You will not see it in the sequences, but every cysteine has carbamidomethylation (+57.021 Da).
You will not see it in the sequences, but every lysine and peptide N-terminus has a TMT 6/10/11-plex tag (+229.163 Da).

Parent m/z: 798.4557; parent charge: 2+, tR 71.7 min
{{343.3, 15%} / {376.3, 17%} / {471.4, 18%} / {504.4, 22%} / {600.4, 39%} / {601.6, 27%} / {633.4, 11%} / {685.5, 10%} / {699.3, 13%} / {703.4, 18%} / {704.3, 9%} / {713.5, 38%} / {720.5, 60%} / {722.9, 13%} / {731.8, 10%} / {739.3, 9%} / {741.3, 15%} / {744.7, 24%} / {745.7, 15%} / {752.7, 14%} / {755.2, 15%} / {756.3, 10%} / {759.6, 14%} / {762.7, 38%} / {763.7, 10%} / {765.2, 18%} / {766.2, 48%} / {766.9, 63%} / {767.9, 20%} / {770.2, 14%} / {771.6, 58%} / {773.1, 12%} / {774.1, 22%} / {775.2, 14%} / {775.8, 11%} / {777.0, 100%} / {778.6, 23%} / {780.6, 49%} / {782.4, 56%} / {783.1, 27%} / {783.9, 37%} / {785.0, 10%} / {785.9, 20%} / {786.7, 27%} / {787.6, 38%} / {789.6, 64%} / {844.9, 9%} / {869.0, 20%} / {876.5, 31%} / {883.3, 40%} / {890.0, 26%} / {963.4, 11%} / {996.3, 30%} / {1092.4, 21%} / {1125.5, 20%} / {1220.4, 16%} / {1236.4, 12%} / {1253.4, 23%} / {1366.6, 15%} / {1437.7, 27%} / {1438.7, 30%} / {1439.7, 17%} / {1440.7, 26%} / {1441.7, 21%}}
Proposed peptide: LQELYSEQK, 99%
Mods: only the fixed ones | Theoretical neutral mass: 1594.8972 Da | Precursor error: -0.2 ppm | Bonds covered: 8 of 8 | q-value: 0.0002 | Species: Homo sapiens | Neutral mass: 1594.897 Da | Residues whose order the peaks leave open: none
Annotation:
{{343.3, 15%} "b1" / {376.3, 17%} "y1" / {471.4, 18%} "b2" / {504.4, 22%} "y2" / {600.4, 39%} "b3" / {601.6, 27%} "?" / {633.4, 11%} "y3" / {685.5, 10%} "?" / {699.3, 13%} "?" / {703.4, 18%} "y4-NH3" / {704.3, 9%} "y4-NH3+i" / {713.5, 38%} "b4" / {720.5, 60%} "y4" / {722.9, 13%} "?" / {731.8, 10%} "?" / {739.3, 9%} "?" / {741.3, 15%} "?" / {744.7, 24%} "?" / {745.7, 15%} "?" / {752.7, 14%} "?" / {755.2, 15%} "?" / {756.3, 10%} "?" / {759.6, 14%} "?" / {762.7, 38%} "?" / {763.7, 10%} "?" / {765.2, 18%} "?" / {766.2, 48%} "?" / {766.9, 63%} "?" / {767.9, 20%} "?" / {770.2, 14%} "?" / {771.6, 58%} "?" / {773.1, 12%} "?" / {774.1, 22%} "?" / {775.2, 14%} "?" / {775.8, 11%} "?" / {777.0, 100%} "?" / {778.6, 23%} "?" / {780.6, 49%} "?" / {782.4, 56%} "?" / {783.1, 27%} "?" / {783.9, 37%} "?" / {785.0, 10%} "?" / {785.9, 20%} "?" / {786.7, 27%} "?" / {787.6, 38%} "?" / {789.6, 64%} "parent-H2O²⁺" / {844.9, 9%} "?" / {869.0, 20%} "?" / {876.5, 31%} "b5" / {883.3, 40%} "y5" / {890.0, 26%} "?" / {963.4, 11%} "b6" / {996.3, 30%} "y6" / {1092.4, 21%} "?" / {1125.5, 20%} "y7" / {1220.4, 16%} "b8" / {1236.4, 12%} "?" / {1253.4, 23%} "?" / {1366.6, 15%} "?" / {1437.7, 27%} "?" / {1438.7, 30%} "?" / {1439.7, 17%} "?" / {1440.7, 26%} "?" / {1441.7, 21%} "?"}

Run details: Taxonomy: Homo sapiens. Conditions of this sample: run type: fraction series; material: hiPSC-derived pancreatic endocrine cells and adult pancreatic islets (mixed in TMT pool); extract: basic pH reversed-phase peptide fraction. The digestion used trypsin. Measured on Orbitrap Fusion (CID). MS2 resolution: low (0.5 m/z tolerance).